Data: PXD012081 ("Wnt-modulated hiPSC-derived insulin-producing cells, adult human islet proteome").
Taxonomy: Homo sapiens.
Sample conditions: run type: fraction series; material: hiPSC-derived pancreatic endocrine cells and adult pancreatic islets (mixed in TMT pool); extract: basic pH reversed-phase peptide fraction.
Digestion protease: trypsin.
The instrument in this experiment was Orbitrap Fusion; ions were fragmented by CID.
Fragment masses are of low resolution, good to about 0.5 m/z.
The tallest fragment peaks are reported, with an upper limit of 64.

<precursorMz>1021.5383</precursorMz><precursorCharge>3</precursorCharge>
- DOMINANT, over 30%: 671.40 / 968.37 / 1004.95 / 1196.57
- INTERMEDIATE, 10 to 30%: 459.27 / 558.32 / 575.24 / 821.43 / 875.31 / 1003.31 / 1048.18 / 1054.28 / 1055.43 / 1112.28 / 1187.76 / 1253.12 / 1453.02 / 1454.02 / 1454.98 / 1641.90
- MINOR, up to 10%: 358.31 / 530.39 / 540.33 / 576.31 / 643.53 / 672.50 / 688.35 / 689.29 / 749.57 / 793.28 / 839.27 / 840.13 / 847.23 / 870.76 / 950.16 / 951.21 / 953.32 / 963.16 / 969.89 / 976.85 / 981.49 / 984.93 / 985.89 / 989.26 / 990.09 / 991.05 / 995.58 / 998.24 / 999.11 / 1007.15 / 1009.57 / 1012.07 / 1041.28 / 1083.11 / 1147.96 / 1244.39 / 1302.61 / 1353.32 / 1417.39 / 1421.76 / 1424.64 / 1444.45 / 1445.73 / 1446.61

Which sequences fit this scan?
[+229.1629]-GATVLPANTPGNVGSGK[+229.1629]DQC[+57.0215]C[+57.0215]SGK[+229.1629], 99%

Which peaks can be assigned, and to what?
mz,ion
459.27,b3
540.33,b4-H2O
558.32,b4
575.24,y12-H2O 3+ or y12-NH3 3+
671.40,b5
672.50,b5 isotope
749.57,y9 2+
821.43,b7-H2O or y11 2+
968.37,y6
981.49,b17-H2O 2+
991.05,b17 2+
1004.95,y15 2+
1048.18,b18 2+
1055.43,y16 2+
1112.28,b19 2+
1147.96,y18 2+
1187.76,y19-H2O 2+
1196.57,y19 2+
1253.12,y20 2+
1302.61,y21 2+
1353.32,y22 2+
1421.76,b13
1641.90,y11

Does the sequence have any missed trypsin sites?
1 (after K17).

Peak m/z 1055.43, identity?
m/z 1055.43 corresponds to y16 2+, i.e. the last 16 residues (TPGNVGSGKDQCCSGK), charge 2+.

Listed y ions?
y6, y9, y11, y15, y16, y18, y19, y20, y21 and y22.